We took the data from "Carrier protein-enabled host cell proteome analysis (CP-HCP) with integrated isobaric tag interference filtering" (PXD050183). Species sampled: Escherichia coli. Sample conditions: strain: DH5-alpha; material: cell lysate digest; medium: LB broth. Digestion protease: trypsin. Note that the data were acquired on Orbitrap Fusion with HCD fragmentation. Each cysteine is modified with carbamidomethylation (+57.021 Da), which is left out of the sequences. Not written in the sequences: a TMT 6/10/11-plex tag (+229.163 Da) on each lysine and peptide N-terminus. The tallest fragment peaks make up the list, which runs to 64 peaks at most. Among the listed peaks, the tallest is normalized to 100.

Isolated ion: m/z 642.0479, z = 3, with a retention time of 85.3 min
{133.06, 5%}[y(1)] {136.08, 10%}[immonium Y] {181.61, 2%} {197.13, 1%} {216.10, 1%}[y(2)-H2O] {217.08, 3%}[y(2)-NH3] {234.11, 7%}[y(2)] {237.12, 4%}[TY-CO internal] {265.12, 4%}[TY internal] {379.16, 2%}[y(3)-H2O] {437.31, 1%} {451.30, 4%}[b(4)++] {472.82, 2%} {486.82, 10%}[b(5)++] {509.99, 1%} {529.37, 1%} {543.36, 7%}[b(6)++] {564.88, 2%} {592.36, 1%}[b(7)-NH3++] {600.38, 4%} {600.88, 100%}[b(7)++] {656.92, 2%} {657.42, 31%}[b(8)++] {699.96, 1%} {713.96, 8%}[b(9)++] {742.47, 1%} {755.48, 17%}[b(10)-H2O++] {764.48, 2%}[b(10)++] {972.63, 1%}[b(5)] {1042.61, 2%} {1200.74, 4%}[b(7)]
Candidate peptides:
1) KVSQALDILTYTN (0.99)
Modified residues: only the fixed ones
Theoretical neutral mass: 1923.1083 Da
Mass error: +7.1 ppm
Intensity explained: 91%
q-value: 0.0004
Source protein: Large ribosomal subunit protein uL22 (rplV, P61177)
Neutral mass: 1923.122 Da